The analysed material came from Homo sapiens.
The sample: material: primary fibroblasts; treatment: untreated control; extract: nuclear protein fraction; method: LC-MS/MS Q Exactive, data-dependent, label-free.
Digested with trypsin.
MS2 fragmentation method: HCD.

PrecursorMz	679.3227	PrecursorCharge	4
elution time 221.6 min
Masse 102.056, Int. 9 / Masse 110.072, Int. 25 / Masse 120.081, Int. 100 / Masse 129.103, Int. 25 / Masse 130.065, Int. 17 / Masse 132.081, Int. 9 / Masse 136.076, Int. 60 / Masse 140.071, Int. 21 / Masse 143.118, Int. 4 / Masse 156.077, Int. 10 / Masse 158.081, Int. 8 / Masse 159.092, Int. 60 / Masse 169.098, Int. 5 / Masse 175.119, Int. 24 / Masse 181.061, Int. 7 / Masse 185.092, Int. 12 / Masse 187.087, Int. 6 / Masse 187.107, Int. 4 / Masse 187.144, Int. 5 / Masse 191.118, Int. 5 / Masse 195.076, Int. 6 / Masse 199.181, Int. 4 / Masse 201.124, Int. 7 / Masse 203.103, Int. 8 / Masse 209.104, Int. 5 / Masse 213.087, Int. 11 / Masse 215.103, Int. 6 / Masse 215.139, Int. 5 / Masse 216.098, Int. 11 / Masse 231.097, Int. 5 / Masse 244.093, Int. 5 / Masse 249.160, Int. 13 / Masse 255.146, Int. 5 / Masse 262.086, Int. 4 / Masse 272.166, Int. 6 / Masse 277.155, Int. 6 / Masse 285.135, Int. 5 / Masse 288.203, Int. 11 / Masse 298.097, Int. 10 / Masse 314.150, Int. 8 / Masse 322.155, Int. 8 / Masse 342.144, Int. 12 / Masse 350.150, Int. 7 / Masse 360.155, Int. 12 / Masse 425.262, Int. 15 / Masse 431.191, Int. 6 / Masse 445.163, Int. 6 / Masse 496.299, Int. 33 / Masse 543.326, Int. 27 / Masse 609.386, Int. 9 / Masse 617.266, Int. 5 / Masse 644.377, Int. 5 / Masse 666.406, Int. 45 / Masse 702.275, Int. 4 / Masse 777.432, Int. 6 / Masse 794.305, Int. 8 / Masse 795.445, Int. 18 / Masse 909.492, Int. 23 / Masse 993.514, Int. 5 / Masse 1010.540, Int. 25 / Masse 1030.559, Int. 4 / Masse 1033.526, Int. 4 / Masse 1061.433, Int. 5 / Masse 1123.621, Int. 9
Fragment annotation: 120.081 immonium F | 136.076 immonium Y | 159.092 immonium W | 666.406 y6 | 496.299 y4 | 1010.540 y9 | 110.072 immonium H | 175.119 y1 | 909.492 y8 | 795.445 y7 | 425.262 y3 | 249.160 int YL-CO | 360.155 b3-H2O | 213.087 b2-H2O | 288.203 y2 | 216.098 int TN | 298.097 int C(cam)H | 609.386 y5 | 102.056 a1 | 1123.621 y10 | 203.103 a2 | 322.155 int YW-CO | 350.150 int YW | 777.432 y7-H2O | 277.155 int YL | 445.163 int C(cam)HF | 431.191 b4-H2O | 215.139 int LT | 993.514 y9-NH3 | 244.093 int NE | 187.144 int LT-CO | 617.266 b5-H2O | 231.097 b2 | 285.135 int HF | 209.104 int AH | 1061.433 b8-H2O
Assignment: ETFAWC(cam)HFYWYLTNEGIAHLR (confidence 99%)
Molecular formula: C129H172N32O32S; Calculated monoisotopic mass: 2713.2536 Da; Precursor mass error: +3.0 ppm; Backbone bonds with an ion: 11 of 20; From protein: Plectin (PLEC, Q15149); Neutral mass: 2713.262 Da; Order taken from the database: E1-T2, F3-Y11